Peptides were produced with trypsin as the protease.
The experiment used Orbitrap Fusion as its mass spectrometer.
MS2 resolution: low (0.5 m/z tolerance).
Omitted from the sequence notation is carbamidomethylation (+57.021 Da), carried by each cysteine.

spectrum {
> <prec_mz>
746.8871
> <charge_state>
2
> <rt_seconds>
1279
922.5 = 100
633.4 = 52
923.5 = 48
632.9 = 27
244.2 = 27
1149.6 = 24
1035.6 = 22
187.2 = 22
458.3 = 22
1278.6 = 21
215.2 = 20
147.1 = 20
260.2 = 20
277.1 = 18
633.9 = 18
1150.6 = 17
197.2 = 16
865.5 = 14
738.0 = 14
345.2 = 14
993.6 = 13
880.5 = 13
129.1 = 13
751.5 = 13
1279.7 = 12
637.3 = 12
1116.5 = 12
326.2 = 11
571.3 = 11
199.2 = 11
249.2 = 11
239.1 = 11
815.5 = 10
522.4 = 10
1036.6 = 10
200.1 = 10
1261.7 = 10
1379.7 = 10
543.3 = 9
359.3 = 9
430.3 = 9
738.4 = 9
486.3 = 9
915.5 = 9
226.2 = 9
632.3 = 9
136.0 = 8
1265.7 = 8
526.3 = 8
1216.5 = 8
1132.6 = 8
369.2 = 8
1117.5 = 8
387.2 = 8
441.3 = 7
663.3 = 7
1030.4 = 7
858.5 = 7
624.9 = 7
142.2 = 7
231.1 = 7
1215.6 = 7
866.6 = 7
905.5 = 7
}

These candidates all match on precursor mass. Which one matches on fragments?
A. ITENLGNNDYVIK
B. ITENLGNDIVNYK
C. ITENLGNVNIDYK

Answer: A

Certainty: firm
Assigned peaks:
* 922.5 = y8
* 923.5 = y8 isotope
* 1149.6 = y10
* 1035.6 = y9
* 187.2 = a2
* 458.3 = b4
* 1278.6 = y11
* 215.2 = b2
* 147.1 = y1
* 260.2 = y2
* 1150.6 = y10 isotope
* 197.2 = b2-H2O
* 865.5 = y7
* 738.0 = p-H2O++
* 129.1 = y1-H2O
* 751.5 = y6
* 1279.7 = y11 isotope
* 637.3 = y5
* 1116.5 = b10-H2O
* 326.2 = b3-H2O
* 571.3 = b5
* 522.4 = y4
* 1036.6 = y9 isotope
* 1261.7 = y11-NH3
* 1379.7 = y12
* 543.3 = a5
* 359.3 = y3
* 430.3 = a4
* 136.0 = immonium Y
* 1216.5 = b11-NH3
* 1132.6 = y10-NH3
* 441.3 = b4-NH3
* 1215.6 = b11-H2O
* 866.6 = y7 isotope
* 905.5 = y8-NH3